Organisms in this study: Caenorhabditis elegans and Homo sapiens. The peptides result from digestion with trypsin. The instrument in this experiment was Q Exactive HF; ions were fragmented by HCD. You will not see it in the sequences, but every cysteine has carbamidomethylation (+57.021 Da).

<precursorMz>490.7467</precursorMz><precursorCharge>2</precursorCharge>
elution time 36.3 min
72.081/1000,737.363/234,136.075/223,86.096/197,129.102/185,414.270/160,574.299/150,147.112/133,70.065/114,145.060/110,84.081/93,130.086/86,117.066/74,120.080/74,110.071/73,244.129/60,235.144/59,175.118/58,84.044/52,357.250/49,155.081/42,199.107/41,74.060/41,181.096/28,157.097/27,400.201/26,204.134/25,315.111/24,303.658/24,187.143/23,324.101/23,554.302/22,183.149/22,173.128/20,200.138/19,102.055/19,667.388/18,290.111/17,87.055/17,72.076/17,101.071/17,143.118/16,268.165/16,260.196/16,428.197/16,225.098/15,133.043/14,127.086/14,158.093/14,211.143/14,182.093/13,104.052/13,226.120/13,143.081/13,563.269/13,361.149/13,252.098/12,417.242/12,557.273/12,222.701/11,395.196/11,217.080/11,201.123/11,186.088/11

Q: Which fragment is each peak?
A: {"y_1 +K": 147.112, "y_2 +L": 260.196, "y_3 +P": 357.250, "y_4 +G": 414.270, "y_5 +C": 574.299, "y_6 +Y": 737.363, "b_2 +SG": 145.060, "b_3 +V": 244.129, "y_1-H2O": 129.102, "y_1-NH3": 130.086, "y_5-NH3": 557.273, "b_3-H2O": 226.120, "a_2": 117.066, "int GP-CO": 127.086, "int GP": 155.081, "int GV": 157.097, "int PL-CO": 183.149, "int PL": 211.143, "int GPL": 268.165, "int CGP": 315.111, "int YC": 324.101, "int CGPL": 428.197, "imm P": 70.065, "imm V": 72.081, "imm K-NH3": 84.081, "imm L/I": 86.096, "imm C(cam)": 133.043, "imm Y": 136.075}

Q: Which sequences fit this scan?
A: SGVYCGPLK
P(correct): 0.99

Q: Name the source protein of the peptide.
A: ATP-dependent RNA helicase SUPV3L1, mitochondrial (SUPV3L1, Q8IYB8, Homo sapiens), residues 226 to 234.

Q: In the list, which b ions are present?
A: b2 and b3.